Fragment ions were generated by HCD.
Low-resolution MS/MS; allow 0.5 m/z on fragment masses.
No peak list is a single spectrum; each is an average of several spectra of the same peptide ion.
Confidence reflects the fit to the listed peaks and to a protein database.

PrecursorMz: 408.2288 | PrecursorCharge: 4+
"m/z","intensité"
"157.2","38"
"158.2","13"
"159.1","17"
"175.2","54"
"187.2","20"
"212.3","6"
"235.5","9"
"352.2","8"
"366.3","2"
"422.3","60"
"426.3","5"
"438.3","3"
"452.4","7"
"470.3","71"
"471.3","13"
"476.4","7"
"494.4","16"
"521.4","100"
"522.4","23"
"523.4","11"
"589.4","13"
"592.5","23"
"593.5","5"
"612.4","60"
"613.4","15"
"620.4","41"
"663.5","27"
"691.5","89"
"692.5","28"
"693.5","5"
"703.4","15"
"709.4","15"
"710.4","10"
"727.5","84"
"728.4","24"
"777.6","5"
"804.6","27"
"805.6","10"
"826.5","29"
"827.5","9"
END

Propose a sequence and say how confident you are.
RHAGVVALVDAATGHR
ID confidence: 0.99
Other contenders: n/a

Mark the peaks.
b(5)+ (521.4); b(7)+ (691.5); y(7)+ (727.5); y(4)+ (470.3); b(4)+ (422.3); y(6)+ (612.4); y(1)+ (175.2); b(6)+ (620.4); y(1)-H2O+ (157.2); y(8)+ (826.5); b(7)+ isotope (692.5); a(7)+ (663.5); b(8)+ (804.6); y(7)+ isotope (728.4); a(6)+ (592.5); b(5)+ isotope (522.4); y(7)-H2O+ (709.4); y(6)+ isotope (613.4); y(4)+ isotope (471.3); b(8)+ isotope (805.6); y(8)+ isotope (827.5); y(3)-NH3+ (352.2)

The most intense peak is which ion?
You are looking at b(5)+ at m/z 521.4, which corresponds to the first 5 residues (RHAGV), charge 1+.

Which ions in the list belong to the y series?
y1, y4, y6, y7 and y8.